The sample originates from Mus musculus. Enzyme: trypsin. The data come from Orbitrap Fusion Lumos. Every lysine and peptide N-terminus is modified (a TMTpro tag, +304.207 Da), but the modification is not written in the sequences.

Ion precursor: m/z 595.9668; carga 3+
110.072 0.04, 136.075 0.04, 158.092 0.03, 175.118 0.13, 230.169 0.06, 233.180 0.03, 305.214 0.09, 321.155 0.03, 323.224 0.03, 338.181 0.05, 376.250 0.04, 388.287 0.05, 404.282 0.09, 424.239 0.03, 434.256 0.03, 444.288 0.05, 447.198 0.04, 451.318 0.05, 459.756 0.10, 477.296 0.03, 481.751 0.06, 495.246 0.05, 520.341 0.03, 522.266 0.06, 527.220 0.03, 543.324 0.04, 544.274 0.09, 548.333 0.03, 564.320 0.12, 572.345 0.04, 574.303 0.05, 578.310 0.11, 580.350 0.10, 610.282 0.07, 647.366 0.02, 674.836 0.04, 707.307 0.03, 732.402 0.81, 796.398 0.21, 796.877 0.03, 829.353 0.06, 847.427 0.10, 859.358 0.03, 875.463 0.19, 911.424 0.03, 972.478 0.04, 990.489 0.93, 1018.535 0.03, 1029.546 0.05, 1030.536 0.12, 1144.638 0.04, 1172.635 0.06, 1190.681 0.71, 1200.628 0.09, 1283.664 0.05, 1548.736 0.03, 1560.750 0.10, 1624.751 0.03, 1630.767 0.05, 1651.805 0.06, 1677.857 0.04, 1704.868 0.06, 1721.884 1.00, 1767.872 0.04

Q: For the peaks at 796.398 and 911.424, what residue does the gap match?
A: The distance between the peaks is 115.026, which fits the residue mass of aspartate (D), 115.027.

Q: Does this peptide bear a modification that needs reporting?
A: Yes, it is modified: oxidation on M9.

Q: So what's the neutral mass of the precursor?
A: Taking the proton mass 1.00728 off the m/z and then multiplying by 3 gives 1784.879 Da.

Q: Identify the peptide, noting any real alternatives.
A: RQNGDDPLM(ox)TYR, 99%

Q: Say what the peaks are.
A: 175.118 -> y1 +R, 338.181 -> y2 +Y, 796.398 -> y6, 911.424 -> y7 +D, 875.463 -> b5, 990.489 -> b6 +D, 544.274 -> b7++ +P, 1200.628 -> b8 +L, 158.092 -> y1-NH3, 321.155 -> y2-NH3, 522.266 -> y4-CH4SO, 732.402 -> y6-CH4SO, 847.427 -> y7-CH4SO, 572.345 -> b2-NH3, 972.478 -> b6-H2O, 1283.664 -> b9-CH4SO, 1172.635 -> a8, 136.075 -> immonium Y, 305.214 -> intact tag